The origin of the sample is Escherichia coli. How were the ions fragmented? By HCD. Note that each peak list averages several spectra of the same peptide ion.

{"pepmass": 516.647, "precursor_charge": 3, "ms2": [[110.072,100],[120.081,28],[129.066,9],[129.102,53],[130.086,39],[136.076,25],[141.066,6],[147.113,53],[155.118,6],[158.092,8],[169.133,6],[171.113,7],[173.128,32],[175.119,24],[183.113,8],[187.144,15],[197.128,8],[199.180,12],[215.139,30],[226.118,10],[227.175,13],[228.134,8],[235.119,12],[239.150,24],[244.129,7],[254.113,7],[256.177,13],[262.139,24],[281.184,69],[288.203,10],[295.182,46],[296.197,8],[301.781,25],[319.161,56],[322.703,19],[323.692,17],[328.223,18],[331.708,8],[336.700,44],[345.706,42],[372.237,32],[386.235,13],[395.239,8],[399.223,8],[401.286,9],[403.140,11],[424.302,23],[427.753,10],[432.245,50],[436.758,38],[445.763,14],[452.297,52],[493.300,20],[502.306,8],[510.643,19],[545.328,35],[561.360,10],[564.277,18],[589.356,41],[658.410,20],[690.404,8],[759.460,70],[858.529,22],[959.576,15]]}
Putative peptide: VRPVHTVTLLLGDK, probability 0.99
Mods: none
Chemical formula: C70H122N20O19
Backbone bonds with an ion: 11 of 13
From protein: Glycine--tRNA ligase beta subunit (glyS, P00961)
Residues: 158-171
Protein's organism: Escherichia coli
Fragment annotation: 110.072 = imm. H, 120.081 = b(2)-NH3 2+, 129.102 = y(1)-H2O, 130.086 = y(1)-NH3, 147.113 = y(1), 169.133 = int. PV-CO, 171.113 = int. LG, 187.144 = int. TL-CO, 197.128 = int. PV, 199.180 = int. LL-CO, 215.139 = int. TL, 227.175 = int. LL, 239.150 = b(2)-NH3, 244.129 = y(2)-H2O, 256.177 = b(2), 262.139 = y(2), 295.182 = b(5) 2+, 319.161 = y(3), 328.223 = int. TLL, 336.700 = b(6)-H2O 2+, 345.706 = b(6) 2+, 386.235 = b(7)-H2O 2+, 395.239 = b(7) 2+, 399.223 = int. LLGD, 424.302 = a(4), 432.245 = y(4), 436.758 = b(8)-H2O 2+, 445.763 = b(8) 2+, 452.297 = b(4), 493.300 = b(9)-H2O 2+, 502.306 = b(9) 2+, 510.643 = prec-H2O 3+, 545.328 = y(5), 561.360 = a(5), 589.356 = b(5), 658.410 = y(6), 690.404 = b(6), 759.460 = y(7), 858.529 = y(8), 959.576 = y(9)